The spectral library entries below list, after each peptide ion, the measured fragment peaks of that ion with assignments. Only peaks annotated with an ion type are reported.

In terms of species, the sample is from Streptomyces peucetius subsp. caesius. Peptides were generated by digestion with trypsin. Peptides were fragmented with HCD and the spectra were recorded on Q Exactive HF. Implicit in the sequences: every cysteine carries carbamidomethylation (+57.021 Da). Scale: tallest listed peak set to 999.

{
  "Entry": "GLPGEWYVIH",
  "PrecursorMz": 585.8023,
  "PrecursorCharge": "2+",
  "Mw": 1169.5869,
  "ions": [[156.077, 999, "y_1"], [86.097, 933, "imm. L/I"], [143.118, 566, "a_2"], [110.072, 453, "imm. H"], [159.092, 390, "imm. W"], [155.082, 361, "int(PG)"], [269.161, 358, "y_2"], [284.124, 238, "int(PGE)"], [903.433, 231, "y_7"], [500.750, 229, "y_8^2"], [633.266, 150, "int(PGEWY)"], [171.113, 126, "b_2"], [136.076, 124, "imm. Y"], [368.228, 121, "y_3"], [449.216, 113, "int(WYV)"], [470.204, 111, "int(PGEW)"], [127.087, 110, "int(PG-CO)"], [531.292, 80, "y_4"], [84.045, 75, "imm. E-H2O"], [350.150, 67, "int(WY)"], [717.374, 62, "y_5"], [102.055, 61, "imm. E"], [373.152, 59, "int(GEW)"], [251.150, 58, "y_2-H2O"], [828.407, 38, "y_6-H2O"], [577.293, 38, "precursor-NH3^2"]]
}
Est. probability: 0.99

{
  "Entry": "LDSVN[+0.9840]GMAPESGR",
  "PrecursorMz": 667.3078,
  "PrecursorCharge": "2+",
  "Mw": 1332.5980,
  "ions": [[919.394, 999, "y_9"], [545.269, 506, "y_5"], [298.140, 483, "b_3-H2O"], [229.118, 425, "b_2"], [804.368, 353, "y_8"], [316.151, 325, "b_3"], [616.305, 286, "y_6"], [159.113, 278, "int(SV-CO)"], [747.348, 160, "y_7"], [201.124, 137, "a_2"], [319.172, 136, "y_3"], [175.120, 123, "y_1"], [1018.461, 93, "y_10"], [1105.494, 78, "y_11"], [141.102, 78, "int(AP-CO)"], [528.241, 74, "y_5-NH3"], [187.108, 68, "int(SV)"], [397.209, 68, "b_4-H2O"], [203.066, 62, "int(DS)"], [902.369, 62, "y_9-NH3"], [901.382, 56, "y_9-H2O"], [375.133, 51, "int(N[+0.9840]GMA)"], [304.096, 44, "int(N[+0.9840]GM)"], [1220.518, 35, "y_12"], [232.141, 35, "y_2"], [112.087, 33, "imm. R-NH3"], [104.053, 33, "imm. M"], [169.097, 30, "int(AP)"], [158.092, 29, "y_1-NH3"], [127.050, 25, "int(SG-H2O)"], [569.259, 23, "b_6-H2O"], [448.213, 21, "y_4"], [227.101, 21, "int(PE)"], [274.104, 20, "int(ESG)"], [145.061, 16, "int(SG)"]]
}
Est. probability: 0.99